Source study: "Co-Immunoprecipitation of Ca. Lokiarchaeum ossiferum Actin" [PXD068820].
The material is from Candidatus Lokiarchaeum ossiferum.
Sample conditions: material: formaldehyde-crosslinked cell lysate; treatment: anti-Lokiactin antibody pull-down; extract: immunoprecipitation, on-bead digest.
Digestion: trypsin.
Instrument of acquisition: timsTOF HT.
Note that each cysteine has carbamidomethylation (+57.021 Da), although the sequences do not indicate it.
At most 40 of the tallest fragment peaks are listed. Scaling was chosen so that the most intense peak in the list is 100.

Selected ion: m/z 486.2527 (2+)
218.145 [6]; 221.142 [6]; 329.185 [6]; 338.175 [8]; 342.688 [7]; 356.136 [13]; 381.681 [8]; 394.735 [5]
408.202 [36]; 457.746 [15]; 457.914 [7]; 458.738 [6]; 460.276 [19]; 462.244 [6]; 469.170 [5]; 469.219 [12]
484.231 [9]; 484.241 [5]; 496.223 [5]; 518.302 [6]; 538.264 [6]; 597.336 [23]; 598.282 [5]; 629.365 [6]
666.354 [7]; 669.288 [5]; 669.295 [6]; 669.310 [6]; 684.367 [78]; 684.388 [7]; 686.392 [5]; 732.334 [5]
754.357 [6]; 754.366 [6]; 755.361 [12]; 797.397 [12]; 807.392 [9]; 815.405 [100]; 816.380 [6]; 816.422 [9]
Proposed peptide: GVMSHIEAK
Match confidence: almost certain
Theoretical neutral mass: 970.4906 Da
Mass error: +0.3 ppm
Cleavages seen: 6 of 8
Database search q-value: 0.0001
Order not fixed by the main ion series: I6-E7, A8-K9
Fragment assignments: 460.28 -> y4, 597.34 -> y5, 684.37 -> y6, 342.69 -> y6++, 815.41 -> y7, 408.20 -> y7++, 457.75 -> y8++, 754.36 -> b7, 329.19 -> y3-H2O, 666.35 -> y6-H2O, 797.40 -> y7-H2O, 807.39 -> b8-H2O, 356.14 -> MSH internal